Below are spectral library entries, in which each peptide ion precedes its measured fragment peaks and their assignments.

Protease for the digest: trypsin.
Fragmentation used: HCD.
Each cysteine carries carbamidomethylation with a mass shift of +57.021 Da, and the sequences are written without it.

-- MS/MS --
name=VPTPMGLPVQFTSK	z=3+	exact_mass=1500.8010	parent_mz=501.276
ProductMz height    assignment
104.053   11        imm M
120.081   27        imm F
129.103   38        y1-H2O
130.087   20        y1-NH3
140.143   4
143.118   5         int GL-CO
147.113   27        y1
153.103   15
169.134   100       a2
171.076   4
171.113   13        int GL
181.097   9         int PT-H2O
197.129   53        b2
199.108   23        int PT
201.106   21        int PM-CO
211.108   5
214.155   5
216.135   12        y2-H2O
221.128   4         int FT-CO
228.135   15        int VQ
229.100   25        int PM
230.129   8
231.113   12        int FT-H2O
234.145   45        y2
237.197   6
248.140   8         int QF-CO
249.123   4         int FT
254.149   6
258.123   7
259.108   6
276.134   16        int QF
278.150   7         int PTP-H2O
280.166   3         b3-H2O
286.122   72        int PMG
296.161   5         int PTP
296.658   7         y5-H2O^2
298.176   22        b3
303.149   7
312.138   7
317.182   5         y3-H2O
318.145   5
325.187   41        int PVQ
335.193   45        y3
342.146   6
351.203   7
357.196   18
359.170   8         int QFT-H2O
360.152   6
366.239   11
369.159   6
371.211   34
377.180   8         int QFT
385.191   28
387.167   7         int TPMG
395.224   9
397.154   5
399.206   35        int PMGL
403.724   69        y7^2
427.197   6
429.180   4
444.260   5
446.198   6
454.246   4
456.230   4
464.252   7         y4-H2O
466.212   12
470.282   8
472.256   15        int PVQF
482.261   59        y4
484.218   15
498.275   26        a5
526.271   4         b5
555.296   21        a6
565.281   19        b6-H2O
569.313   12
573.309   6
574.297   7
575.287   9
579.297   16
583.291   68        b6
585.290   5
592.309   31        y5-H2O
593.295   65        y5-NH3
595.316   4
597.307   25        int PTPMGL
610.320   81        y5
642.327   5
650.370   4
652.364   4
668.381   28        a7
674.350   5
678.364   17        b7-H2O
691.379   3         y6-H2O
696.375   72        b7
709.388   55        y6
788.426   4         y7-H2O
789.418   4         y7-NH3
806.441   86        y7
892.495   3         b9
976.541   4         y9
How sure: 99%

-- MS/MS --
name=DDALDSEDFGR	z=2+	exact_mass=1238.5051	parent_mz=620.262
ProductMz height    assignment
86.097    81        imm L/I
87.056    4
88.040    9         a1
91.705    5
101.071   9
102.055   15        imm E
104.054   6
110.072   22
112.087   3         imm R-NH3
113.072   3
120.081   16        imm F
127.087   4
129.066   4
129.103   24
130.087   6
133.043   8
136.076   21
141.103   3
147.113   8
155.082   6
157.098   7
157.134   14        int AL-CO
158.092   7         y1-NH3
159.076   5         int DA-CO
169.097   4
169.135   5
173.092   13
175.119   26        y1
181.109   4
183.112   3
185.056   20
185.092   3
185.129   7         int AL
185.165   5
187.072   3         int DA
197.129   5
201.087   12
201.123   7         int LD-CO
203.067   25        a2
209.104   5
213.088   5
213.160   4
215.116   3         y2-NH3
215.140   4
217.137   5
229.119   9         int LD
231.062   100       b2
232.141   6         y2
234.145   6
237.124   41
244.093   8
244.165   5
246.129   10
256.092   5
260.197   3
265.119   14
270.182   7
274.102   13        a3
283.141   4
284.088   6         b3-H2O
294.182   5
299.138   3
300.156   5         int DAL
302.099   66        b3
332.110   4         int DSE
357.688   3
362.183   3         y3-NH3
369.177   4
379.209   42        y3
436.205   4
447.135   4         int DSED
494.236   12        y4
565.271   9
566.367   6
610.284   3
615.285   5
617.296   7
623.282   8         y5
632.327   3
665.341   6
672.312   4
673.321   6
674.311   6
710.310   47        y6
714.373   8
761.369   4
807.320   8         y7-H2O
811.384   3
825.338   82        y7
828.407   5
836.376   4
837.377   7
865.448   5
874.450   7
938.424   24        y8
973.515   6
980.484   5
1009.456  7         y9
1032.517  6
1103.556  5
How sure: 99%